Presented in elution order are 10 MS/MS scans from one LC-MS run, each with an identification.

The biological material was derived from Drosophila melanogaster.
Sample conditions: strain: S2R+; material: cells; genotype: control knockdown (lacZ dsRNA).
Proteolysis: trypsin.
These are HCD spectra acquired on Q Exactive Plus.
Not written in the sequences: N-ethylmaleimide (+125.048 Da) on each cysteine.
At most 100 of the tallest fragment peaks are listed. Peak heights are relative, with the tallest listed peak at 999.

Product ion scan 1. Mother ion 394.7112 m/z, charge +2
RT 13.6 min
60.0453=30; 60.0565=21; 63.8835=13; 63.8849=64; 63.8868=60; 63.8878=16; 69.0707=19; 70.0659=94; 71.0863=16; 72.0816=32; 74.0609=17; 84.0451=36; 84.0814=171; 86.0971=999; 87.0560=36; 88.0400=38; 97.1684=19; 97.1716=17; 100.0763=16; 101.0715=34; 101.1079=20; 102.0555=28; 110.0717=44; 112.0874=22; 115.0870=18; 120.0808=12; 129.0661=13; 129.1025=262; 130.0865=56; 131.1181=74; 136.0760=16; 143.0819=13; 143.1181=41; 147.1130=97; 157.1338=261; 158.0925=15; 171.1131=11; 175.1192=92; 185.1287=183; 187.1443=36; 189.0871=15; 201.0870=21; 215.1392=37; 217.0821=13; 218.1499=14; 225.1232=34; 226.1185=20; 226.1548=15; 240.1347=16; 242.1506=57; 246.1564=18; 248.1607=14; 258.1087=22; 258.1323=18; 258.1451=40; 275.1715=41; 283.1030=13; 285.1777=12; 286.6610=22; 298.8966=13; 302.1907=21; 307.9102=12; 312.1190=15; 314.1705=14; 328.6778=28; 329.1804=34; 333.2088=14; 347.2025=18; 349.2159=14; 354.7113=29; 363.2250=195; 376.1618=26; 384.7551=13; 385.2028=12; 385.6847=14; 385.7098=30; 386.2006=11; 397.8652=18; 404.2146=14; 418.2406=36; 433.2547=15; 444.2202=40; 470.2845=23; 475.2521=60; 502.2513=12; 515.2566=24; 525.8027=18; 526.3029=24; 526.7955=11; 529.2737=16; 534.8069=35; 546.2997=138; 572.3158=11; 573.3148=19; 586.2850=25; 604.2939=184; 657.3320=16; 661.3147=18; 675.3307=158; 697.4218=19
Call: LAEAEQK
Probability correct: 0.99
Also possible: none
Share of listed intensity explained: 56% | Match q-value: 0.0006 | Order not fixed by the main ion series: none
Interpreted peaks:
ion	m/z
Imm-E-H2O	84.0451
Imm-K-NH3	84.0814
Imm-L/I	86.0971
Imm-Q	101.0715
Imm-K	101.1079
Imm-E	102.0555
y1-H2O	129.1025
y1-NH3	130.0865
y1	147.1130
a2	157.1338
b2	185.1287
int. AE	201.0870
int. EQ	258.1087
y2-NH3	258.1451
y2	275.1715
b3	314.1705
precursor-H2O^2	385.7098
precursor-NH3^2	386.2006
y3	404.2146
y4	475.2521
y5-H2O	586.2850
y5	604.2939
y6	675.3307

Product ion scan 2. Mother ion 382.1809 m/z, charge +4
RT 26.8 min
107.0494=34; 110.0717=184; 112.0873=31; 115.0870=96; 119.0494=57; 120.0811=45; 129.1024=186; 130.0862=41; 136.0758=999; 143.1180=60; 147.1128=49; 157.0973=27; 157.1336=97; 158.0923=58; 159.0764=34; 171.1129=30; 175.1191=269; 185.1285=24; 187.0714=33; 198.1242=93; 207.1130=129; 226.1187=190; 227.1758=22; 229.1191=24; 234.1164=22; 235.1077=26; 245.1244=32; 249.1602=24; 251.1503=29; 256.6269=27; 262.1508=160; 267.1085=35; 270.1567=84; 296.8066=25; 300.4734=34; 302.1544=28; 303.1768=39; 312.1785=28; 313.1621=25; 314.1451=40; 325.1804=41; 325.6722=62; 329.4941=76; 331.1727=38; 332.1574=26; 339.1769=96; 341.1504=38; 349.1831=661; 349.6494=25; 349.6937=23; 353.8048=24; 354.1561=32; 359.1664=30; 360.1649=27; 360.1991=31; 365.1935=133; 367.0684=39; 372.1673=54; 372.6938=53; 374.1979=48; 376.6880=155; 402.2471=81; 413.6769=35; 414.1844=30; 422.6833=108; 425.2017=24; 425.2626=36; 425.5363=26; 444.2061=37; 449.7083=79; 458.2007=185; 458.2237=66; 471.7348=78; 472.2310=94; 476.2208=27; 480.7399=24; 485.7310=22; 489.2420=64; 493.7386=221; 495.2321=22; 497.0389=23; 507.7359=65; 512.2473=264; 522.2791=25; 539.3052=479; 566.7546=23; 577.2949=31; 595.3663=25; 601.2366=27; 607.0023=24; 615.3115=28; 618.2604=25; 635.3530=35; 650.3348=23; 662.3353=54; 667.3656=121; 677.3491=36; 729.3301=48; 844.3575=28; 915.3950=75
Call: AYHNDKDAVYSSR
Probability correct: 0.99
Also possible: none
Share of listed intensity explained: 47% | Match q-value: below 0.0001 | Order not fixed by the main ion series: A1-Y2, N4-D5
Interpreted peaks:
ion	m/z
Imm-H	110.0717
Imm-R-NH3	112.0873
Imm-Y	136.0758
int. AV-CO	143.1180
y1-NH3	158.0923
int. DA-CO	159.0764
int. AV	171.1129
y1	175.1191
int. DA	187.0714
a2	207.1130
b2	235.1077
y2-NH3	245.1244
y4^2	256.6269
y2	262.1508
y3-H2O	331.1727
y3-NH3	332.1574
y3	349.1831
b3-H2O	354.1561
b3	372.1673
b7-H2O^2	413.6769
b7^2	422.6833
b8^2	458.2007
int. HNDK	495.2321
b9^2	507.7359
y4	512.2473
b5	601.2366
b6	729.3301
b7	844.3575
b8	915.3950

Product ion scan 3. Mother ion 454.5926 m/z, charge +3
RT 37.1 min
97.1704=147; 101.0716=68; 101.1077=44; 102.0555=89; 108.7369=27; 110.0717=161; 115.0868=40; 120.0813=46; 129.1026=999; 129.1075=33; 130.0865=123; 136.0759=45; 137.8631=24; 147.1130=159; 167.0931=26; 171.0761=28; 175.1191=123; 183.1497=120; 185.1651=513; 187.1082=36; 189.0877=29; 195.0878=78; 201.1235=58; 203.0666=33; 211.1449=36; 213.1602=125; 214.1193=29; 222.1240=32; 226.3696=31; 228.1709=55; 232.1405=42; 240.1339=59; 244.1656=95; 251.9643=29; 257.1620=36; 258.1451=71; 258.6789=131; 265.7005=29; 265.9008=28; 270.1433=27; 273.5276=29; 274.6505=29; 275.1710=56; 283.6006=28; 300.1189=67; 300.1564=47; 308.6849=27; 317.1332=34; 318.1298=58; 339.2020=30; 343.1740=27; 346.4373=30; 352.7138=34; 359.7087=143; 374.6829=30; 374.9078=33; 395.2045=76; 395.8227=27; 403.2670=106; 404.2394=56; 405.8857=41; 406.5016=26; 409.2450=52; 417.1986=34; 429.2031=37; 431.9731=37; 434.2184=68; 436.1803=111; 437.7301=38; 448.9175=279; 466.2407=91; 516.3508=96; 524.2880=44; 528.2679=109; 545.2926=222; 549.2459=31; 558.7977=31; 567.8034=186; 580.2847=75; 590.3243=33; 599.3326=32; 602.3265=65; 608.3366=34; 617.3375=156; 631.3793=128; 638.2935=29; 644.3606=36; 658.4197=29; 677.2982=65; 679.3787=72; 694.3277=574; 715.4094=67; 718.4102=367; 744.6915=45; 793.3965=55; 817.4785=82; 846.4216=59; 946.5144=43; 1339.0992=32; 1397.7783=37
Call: KVSTEVSDLKQK
Probability correct: 0.99
Also possible: none
Share of listed intensity explained: 50% | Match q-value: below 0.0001 | Order not fixed by the main ion series: none
Interpreted peaks:
ion	m/z
Imm-Q	101.0716
a1	101.1077
Imm-E	102.0555
y1-H2O	129.1026
y1-NH3	130.0865
y1	147.1130
b2-NH3	211.1449
b2	228.1709
y2-H2O	257.1620
y2-NH3	258.1451
y4^2	258.6789
y2	275.1710
int. STE-H2O	300.1189
int. STE	318.1298
y6^2	359.7087
y3	403.2670
y7^2	409.2450
int. VSTE	417.1986
precursor-NH3^3	448.9175
y4	516.3508
y9^2	524.2880
b5-NH3	528.2679
b5	545.2926
y10-H2O^2	558.7977
y10^2	567.8034
b11-H2O^2	599.3326
b11^2	608.3366
y11^2	617.3375
y5	631.3793
b6	644.3606
y6	718.4102
y7	817.4785
b8	846.4216
y8	946.5144

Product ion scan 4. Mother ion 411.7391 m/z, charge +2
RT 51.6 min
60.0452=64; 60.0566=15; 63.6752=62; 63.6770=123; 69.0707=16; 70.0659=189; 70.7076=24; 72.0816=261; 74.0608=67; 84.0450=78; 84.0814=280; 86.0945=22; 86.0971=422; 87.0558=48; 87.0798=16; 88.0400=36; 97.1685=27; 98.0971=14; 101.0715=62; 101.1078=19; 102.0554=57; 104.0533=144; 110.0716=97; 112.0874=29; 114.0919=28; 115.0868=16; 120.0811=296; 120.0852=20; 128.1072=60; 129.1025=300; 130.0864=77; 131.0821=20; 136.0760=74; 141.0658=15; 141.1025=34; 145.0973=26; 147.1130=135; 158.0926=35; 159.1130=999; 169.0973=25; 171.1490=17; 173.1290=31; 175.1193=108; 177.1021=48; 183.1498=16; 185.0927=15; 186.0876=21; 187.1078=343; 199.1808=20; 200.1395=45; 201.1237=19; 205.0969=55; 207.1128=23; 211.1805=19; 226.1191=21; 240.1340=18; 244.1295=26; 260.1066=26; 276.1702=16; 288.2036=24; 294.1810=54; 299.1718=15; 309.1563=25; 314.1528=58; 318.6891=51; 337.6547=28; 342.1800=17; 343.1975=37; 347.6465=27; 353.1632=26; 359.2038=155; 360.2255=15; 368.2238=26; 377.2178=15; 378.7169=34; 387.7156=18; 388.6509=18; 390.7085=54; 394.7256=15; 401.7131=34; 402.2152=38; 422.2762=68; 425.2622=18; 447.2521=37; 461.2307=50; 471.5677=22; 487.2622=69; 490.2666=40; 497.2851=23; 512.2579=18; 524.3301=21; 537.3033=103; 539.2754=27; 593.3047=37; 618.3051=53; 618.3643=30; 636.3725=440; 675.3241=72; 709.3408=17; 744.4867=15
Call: SVVDKFK
Probability correct: 0.99
Also possible: none
Share of listed intensity explained: 52% | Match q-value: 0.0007 | Order not fixed by the main ion series: none
Interpreted peaks:
ion	m/z
a1	60.0452
Imm-V	72.0816
Imm-K-NH3	84.0814
Imm-D	88.0400
Imm-K	101.1078
Imm-F	120.0811
y1-H2O	129.1025
y1-NH3	130.0864
y1	147.1130
a2	159.1130
b2-H2O	169.0973
b2	187.1078
int. DK	244.1295
y2-H2O	276.1702
y2	294.1810
y5^2	318.6891
int. VDK	343.1975
y6^2	368.2238
y3	422.2762
int. VDKF	490.2666
y4	537.3033
y5-H2O	618.3643
y5	636.3725
Another precursor seems to contribute: FGMQPSR [z=2] - y1 175.1193, b2 205.0969, y3 359.2038, y4 487.2622, y5 618.3051, y6 675.3241

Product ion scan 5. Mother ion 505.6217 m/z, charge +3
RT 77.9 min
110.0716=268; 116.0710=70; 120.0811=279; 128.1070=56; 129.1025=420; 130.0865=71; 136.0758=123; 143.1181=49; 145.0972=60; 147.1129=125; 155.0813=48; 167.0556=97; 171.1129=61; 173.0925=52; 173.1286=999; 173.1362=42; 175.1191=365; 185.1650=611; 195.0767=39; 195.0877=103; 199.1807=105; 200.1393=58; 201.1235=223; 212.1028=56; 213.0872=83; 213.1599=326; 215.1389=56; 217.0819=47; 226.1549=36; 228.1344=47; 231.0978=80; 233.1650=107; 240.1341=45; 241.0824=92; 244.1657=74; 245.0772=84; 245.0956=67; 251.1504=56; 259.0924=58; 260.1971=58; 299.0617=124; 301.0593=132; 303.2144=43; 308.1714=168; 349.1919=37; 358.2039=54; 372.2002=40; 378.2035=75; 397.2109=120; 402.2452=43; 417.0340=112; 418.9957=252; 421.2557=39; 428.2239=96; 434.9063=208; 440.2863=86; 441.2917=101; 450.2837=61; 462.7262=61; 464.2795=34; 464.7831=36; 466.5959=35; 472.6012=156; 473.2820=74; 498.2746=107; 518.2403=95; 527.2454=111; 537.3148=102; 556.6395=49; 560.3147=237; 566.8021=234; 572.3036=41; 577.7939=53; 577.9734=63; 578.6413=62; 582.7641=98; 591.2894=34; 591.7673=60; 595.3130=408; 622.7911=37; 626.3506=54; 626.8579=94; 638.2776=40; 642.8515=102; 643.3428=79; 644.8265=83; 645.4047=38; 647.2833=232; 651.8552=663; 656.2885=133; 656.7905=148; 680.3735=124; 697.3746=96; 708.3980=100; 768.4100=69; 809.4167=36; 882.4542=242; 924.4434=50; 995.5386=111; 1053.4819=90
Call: VLLGHLNAHSAVQR
Probability correct: 0.99
Also possible: none
Share of listed intensity explained: 40% | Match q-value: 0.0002 | Order not fixed by the main ion series: V12-Q13
Interpreted peaks:
ion	m/z
Imm-H	110.0716
y1	175.1191
a2	185.1650
b2	213.1599
int. LGH	308.1714
y6^2	349.1919
y11^3	397.2109
y3	402.2452
int. LLGH	421.2557
y12^3	434.9063
y13^3	472.6012
y4	473.2820
y9^2	498.2746
y5	560.3147
y10^2	566.8021
y11^2	595.3130
y12-H2O^2	642.8515
y12-NH3^2	643.3428
y12^2	651.8552
y6	697.3746
y13^2	708.3980
y7	768.4100
y8	882.4542
y9	995.5386

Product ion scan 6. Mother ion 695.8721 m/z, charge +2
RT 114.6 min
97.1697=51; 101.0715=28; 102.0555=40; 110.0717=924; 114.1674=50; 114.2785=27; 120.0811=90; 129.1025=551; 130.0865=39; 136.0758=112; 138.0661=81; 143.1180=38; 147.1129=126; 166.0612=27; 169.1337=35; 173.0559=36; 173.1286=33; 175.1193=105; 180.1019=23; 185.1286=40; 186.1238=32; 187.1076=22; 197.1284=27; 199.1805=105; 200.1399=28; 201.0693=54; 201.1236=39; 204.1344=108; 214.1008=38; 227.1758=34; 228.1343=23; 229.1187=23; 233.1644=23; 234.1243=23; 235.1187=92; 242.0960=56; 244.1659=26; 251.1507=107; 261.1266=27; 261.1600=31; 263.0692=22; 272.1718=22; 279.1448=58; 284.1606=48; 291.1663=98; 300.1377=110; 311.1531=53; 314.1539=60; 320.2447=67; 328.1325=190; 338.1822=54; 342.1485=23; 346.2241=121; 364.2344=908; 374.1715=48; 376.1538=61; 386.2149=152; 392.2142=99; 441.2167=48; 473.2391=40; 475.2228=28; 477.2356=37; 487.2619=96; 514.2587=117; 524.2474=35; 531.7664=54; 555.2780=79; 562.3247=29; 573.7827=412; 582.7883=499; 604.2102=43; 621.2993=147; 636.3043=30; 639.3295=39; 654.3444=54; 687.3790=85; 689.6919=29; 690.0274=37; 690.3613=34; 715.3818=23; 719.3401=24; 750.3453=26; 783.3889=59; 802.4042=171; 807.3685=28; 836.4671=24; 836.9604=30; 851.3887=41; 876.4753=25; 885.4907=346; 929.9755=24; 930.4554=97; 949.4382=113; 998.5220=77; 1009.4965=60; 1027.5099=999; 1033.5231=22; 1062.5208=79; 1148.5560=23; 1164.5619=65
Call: ILHPFEVYTSGK
Probability correct: 0.99
Also possible: none
Share of listed intensity explained: 64% | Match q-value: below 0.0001 | Order not fixed by the main ion series: none
Interpreted peaks:
ion	m/z
Imm-E	102.0555
Imm-H	110.0717
Imm-F	120.0811
y1-H2O	129.1025
y1-NH3	130.0865
Imm-Y	136.0758
y1	147.1129
y2-H2O	186.1238
y2-NH3	187.1076
a2	199.1805
int. EV-CO	201.1236
y2	204.1344
b2	227.1758
int. EV	229.1187
int. HP	235.1187
int. LH	251.1507
y3	291.1663
b3-H2O	346.2241
b3	364.2344
int. PFE	374.1715
y4	392.2142
int. PFEV	473.2391
y9^2	514.2587
y5	555.2780
y10-H2O^2	573.7827
y10^2	582.7883
int. PFEVY	636.3043
y11^2	639.3295
y6	654.3444
y7	783.3889
b7	836.4671
y8	930.4554
y9-H2O	1009.4965
y9	1027.5099
y10	1164.5619

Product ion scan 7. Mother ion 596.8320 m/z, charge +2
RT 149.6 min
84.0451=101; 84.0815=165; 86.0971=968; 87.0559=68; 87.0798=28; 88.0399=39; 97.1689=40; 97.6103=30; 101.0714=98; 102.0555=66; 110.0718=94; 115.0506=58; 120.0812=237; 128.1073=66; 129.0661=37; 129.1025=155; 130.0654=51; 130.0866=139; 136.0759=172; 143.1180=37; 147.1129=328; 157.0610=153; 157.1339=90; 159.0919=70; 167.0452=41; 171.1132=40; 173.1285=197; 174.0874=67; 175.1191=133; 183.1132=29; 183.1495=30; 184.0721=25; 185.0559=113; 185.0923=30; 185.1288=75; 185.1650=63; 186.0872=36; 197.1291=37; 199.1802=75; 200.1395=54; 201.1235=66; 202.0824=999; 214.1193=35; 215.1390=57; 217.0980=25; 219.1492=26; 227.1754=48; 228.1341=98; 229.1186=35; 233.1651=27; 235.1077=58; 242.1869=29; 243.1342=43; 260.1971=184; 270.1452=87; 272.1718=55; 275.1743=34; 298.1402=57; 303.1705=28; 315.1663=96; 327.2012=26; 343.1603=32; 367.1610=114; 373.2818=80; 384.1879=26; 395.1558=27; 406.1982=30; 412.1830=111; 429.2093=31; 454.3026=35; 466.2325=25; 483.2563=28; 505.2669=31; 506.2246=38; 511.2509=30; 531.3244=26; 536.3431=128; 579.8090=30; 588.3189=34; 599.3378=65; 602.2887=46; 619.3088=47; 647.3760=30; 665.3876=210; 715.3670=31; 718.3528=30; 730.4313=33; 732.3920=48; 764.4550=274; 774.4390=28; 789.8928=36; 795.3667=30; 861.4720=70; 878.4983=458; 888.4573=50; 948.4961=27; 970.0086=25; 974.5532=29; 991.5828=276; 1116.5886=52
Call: SNLNVEYLLK
Probability correct: 0.99
Also possible: none
Share of listed intensity explained: 66% | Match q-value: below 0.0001 | Order not fixed by the main ion series: S1-N2
Interpreted peaks:
ion	m/z
Imm-E-H2O	84.0451
Imm-K-NH3	84.0815
Imm-L/I	86.0971
Imm-N	87.0559
Imm-E	102.0555
y1-H2O	129.1025
y1-NH3	130.0866
Imm-Y	136.0759
y1	147.1129
a2	174.0874
b2-H2O	184.0721
b2-NH3	185.0559
int. LL-CO	199.1802
int. NL-CO	200.1395
int. VE-CO	201.1235
b2	202.0824
int. NV	214.1193
int. LL	227.1754
int. NL	228.1341
int. VE	229.1186
y2-H2O	242.1869
y2	260.1971
b3-NH3	298.1402
b3	315.1663
int. LNV	327.2012
int. NVE	343.1603
y3	373.2818
int. EYL	406.1982
b4-NH3	412.1830
b4	429.2093
int. VEYL	505.2669
int. NVEY	506.2246
b5-NH3	511.2509
y4	536.3431
precursor-NH3^2	588.3189
y5-H2O	647.3760
y5	665.3876
y6	764.4550
y7-NH3	861.4720
y7	878.4983
y8-NH3	974.5532
y8	991.5828

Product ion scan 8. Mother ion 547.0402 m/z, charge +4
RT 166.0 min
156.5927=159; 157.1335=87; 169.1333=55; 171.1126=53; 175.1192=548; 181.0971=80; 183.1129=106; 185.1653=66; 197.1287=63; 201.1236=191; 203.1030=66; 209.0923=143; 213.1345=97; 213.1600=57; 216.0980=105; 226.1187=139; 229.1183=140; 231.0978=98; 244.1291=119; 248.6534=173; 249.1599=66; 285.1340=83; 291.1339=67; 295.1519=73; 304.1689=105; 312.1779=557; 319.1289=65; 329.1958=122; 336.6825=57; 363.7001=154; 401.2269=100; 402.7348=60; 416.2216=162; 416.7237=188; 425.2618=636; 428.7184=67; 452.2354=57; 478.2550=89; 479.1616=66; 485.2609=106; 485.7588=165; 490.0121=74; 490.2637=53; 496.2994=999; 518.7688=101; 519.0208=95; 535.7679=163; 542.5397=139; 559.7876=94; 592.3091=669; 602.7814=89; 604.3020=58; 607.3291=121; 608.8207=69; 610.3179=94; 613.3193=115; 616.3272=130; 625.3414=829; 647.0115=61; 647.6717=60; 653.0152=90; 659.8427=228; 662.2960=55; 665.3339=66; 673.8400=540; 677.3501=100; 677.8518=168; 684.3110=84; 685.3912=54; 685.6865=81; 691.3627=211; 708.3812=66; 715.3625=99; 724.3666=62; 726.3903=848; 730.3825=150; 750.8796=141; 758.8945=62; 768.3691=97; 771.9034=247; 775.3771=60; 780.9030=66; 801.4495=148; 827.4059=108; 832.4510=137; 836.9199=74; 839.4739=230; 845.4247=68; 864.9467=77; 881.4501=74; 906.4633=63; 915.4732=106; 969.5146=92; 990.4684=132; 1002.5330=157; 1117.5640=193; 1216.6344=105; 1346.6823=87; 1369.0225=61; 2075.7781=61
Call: IDKTNLFHVDYLTEALHR
Probability correct: 0.99
Also possible: none
Share of listed intensity explained: 69% | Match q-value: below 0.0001 | Order not fixed by the main ion series: T4-L6
Interpreted peaks:
ion	m/z
y2^2	156.5927
y1	175.1192
a2	201.1236
int. TE-CO	203.1030
y3^2	213.1345
int. TN	216.0980
b2	229.1183
int. TE	231.0978
int. DK	244.1291
y4^2	248.6534
int. FH	285.1340
y2-NH3	295.1519
y5-H2O^2	304.1689
y2	312.1779
y6^2	363.7001
y3	425.2618
b8^2	485.2609
y16^4	490.0121
y16^4+i	490.2637
y4	496.2994
y17^4	518.7688
y17^4+i	519.0208
precursor-H2O^4	542.5397
b10^2	592.3091
y5-H2O	607.3291
y10^2	608.8207
y15^3	610.3179
y5	625.3414
y16^3	653.0152
b11-NH3^2	665.3339
b11^2	673.8400
y11^2	677.3501
b6	685.3912
y17^3	691.3627
y6-H2O	708.3812
y6	726.3903
b12^2	730.3825
y12^2	750.8796
b13-H2O^2	771.9034
b13^2	780.9030
b7	832.4510
b14-NH3^2	836.9199
y7	839.4739
b14^2	845.4247
y15-NH3^2	906.4633
b8	969.5146
y8	1002.5330
y9	1117.5640
y10	1216.6344
b11	1346.6823

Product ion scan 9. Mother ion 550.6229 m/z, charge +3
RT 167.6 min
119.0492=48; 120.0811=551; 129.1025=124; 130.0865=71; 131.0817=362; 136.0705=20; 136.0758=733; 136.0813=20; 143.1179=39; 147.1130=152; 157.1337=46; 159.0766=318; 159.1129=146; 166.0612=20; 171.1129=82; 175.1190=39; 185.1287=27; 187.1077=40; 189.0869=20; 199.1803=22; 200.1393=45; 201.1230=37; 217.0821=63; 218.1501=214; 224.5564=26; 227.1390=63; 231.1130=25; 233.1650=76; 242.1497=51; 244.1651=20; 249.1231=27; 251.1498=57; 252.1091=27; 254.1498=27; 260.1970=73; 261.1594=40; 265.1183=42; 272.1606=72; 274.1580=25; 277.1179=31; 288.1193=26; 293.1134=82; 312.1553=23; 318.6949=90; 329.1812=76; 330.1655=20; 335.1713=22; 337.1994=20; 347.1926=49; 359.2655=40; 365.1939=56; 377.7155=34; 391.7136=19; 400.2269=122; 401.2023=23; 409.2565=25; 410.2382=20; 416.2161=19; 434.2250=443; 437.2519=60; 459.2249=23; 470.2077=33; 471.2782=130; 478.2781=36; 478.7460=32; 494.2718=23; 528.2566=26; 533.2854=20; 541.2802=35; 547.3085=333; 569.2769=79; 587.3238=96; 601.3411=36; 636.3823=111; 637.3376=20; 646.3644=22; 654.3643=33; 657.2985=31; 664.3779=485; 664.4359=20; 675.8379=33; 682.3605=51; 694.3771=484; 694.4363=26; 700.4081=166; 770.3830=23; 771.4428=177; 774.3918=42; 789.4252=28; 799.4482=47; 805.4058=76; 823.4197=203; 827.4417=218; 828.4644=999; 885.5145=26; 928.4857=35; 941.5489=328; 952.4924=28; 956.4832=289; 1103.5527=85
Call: SVIHGGLYEFLSEAK
Probability correct: 0.99
Also possible: none
Share of listed intensity explained: 59% | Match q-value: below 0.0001 | Order not fixed by the main ion series: S1-V2, G6-L7
Interpreted peaks:
ion	m/z
Imm-F	120.0811
y1-H2O	129.1025
y1-NH3	130.0865
Imm-Y	136.0758
int. GL-CO	143.1179
y1	147.1130
a2	159.1129
int. GL	171.1129
b2	187.1077
int. SE-CO	189.0869
y2-H2O	200.1393
y2-NH3	201.1230
int. SE	217.0821
y2	218.1501
int. FL-CO	233.1650
int. EF-CO	249.1231
int. IH	251.1498
int. HGG	252.1091
int. FL	261.1594
int. YE-CO	265.1183
y5^2	274.1580
int. EF	277.1179
int. SEA	288.1193
int. YE	293.1134
y3-H2O	329.1812
y3-NH3	330.1655
y3	347.1926
int. IHGG	365.1939
int. LSEA	401.2023
a4	409.2565
y4-H2O	416.2161
y4	434.2250
b4	437.2519
b9^2	478.7460
b5	494.2718
b6-H2O	533.2854
y9-H2O^2	541.2802
y5	547.3085
a7	636.3823
b7-H2O	646.3644
b7	664.3779
y12^2	675.8379
y6	694.3771
a8	799.4482
y7-H2O	805.4058
y7	823.4197
b8	827.4417
a9	928.4857
b9	956.4832
b10	1103.5527

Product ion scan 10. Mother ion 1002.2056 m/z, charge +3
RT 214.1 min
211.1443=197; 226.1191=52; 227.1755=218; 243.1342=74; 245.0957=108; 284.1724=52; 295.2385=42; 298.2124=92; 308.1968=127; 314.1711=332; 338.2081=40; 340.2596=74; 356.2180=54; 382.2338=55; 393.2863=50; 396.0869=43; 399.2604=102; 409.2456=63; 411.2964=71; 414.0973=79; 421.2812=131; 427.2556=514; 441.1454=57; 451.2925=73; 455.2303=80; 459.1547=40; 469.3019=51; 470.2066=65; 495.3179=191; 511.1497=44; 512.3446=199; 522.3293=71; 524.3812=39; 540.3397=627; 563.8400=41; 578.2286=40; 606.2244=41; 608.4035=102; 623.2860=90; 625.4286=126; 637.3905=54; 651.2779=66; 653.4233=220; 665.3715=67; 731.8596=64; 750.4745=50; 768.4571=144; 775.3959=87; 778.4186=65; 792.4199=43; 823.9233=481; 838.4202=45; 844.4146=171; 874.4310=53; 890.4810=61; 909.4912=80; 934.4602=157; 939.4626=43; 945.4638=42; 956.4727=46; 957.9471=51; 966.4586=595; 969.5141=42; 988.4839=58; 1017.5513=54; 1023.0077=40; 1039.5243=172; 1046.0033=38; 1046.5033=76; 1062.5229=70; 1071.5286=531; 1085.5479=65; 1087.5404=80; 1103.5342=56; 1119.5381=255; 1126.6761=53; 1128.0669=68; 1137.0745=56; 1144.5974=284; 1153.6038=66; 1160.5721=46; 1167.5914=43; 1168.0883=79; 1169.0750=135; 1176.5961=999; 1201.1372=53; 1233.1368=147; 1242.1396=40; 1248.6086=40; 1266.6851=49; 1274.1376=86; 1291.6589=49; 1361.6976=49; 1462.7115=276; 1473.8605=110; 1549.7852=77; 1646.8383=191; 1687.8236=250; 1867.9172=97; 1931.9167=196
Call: LLAELLPLPLPM[Oxidation]PQPLCDQLQQQHK
Probability correct: 0.99
Also possible: none
Share of listed intensity explained: 66% | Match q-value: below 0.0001 | Order not fixed by the main ion series: P11-M12, P13-Q14, P15-D18, Q19-Q23, H24-K25
Interpreted peaks:
ion	m/z
int. LP	211.1443
int. PQ	226.1191
b2	227.1755
int. EL	243.1342
int. PM[Oxidation]	245.0957
y2	284.1724
b3	298.2124
int. PLP	308.1968
int. LAE	314.1711
int. ELL-H2O	338.2081
int. ELL	356.2180
a4	399.2604
b4-H2O	409.2456
int. LPLP	421.2812
b4	427.2556
int. PLPM[Oxidation]	455.2303
int. PM[Oxidation]PQ	470.2066
a5	512.3446
b5-H2O	522.3293
b5	540.3397
a6	625.4286
b6	653.4233
int. PLPLPM[Oxidation]	665.3715
y11^2	731.8596
b7	750.4745
y13^2	844.4146
y7	909.4912
y15-CH4SO^2	934.4602
y15-NH3^2	957.9471
y15^2	966.4586
y16^2	1023.0077
y17-CH4SO^2	1039.5243
y17-H2O^2	1062.5229
y17^2	1071.5286
y18^2	1128.0669
y19-CH4SO^2	1144.5974
y19-H2O^2	1167.5914
y19-NH3^2	1168.0883
y19^2	1176.5961
y20-CH4SO^2	1201.1372
y20^2	1233.1368
y11	1462.7115
y13	1687.8236
y15-CH4SO	1867.9172
y15	1931.9167